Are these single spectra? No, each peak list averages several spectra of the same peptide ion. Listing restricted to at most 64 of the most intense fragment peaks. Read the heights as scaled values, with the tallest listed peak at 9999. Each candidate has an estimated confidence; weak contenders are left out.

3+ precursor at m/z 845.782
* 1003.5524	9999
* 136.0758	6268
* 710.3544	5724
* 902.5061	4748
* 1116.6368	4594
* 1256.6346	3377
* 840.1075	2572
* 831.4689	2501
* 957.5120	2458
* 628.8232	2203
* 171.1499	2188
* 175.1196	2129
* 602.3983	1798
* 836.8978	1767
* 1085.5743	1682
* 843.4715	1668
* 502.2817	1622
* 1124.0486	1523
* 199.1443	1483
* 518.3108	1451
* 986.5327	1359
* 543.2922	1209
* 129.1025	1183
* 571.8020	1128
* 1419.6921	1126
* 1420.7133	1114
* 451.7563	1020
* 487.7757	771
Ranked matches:
- VVYRPDINQGNYLTANDVSKIR 99%
Mods: none
Elemental formula: C111H179N33O35
Protein's organism: Escherichia coli
Residues whose order the peaks leave open: Y3-R4, P5-I7, N16-D17, V18-I21
Marked peaks: immonium Y 136.0758, a(2) 171.1499, y(1) 175.1196, b(2) 199.1443, y(8) 2+ 451.7563, y(9) 2+ 502.2817, b(4) 518.3108, b(9) 2+ 543.2922, b(10) 2+ 571.8020, y(5) 602.3983, b(11) 2+ 628.8232, b(12) 2+ 710.3544, y(7) 831.4689, precursor-NH3 3+ 840.1075, b(7) 843.4715, y(8) 902.5061, b(8) 957.5120, y(9)-NH3 986.5327, y(9) 1003.5524, b(9) 1085.5743, y(10) 1116.6368, b(11) 1256.6346, b(12) 1419.6921, b(12) M+1 1420.7133

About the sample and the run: Source species: Escherichia coli. Fragmentation = HCD.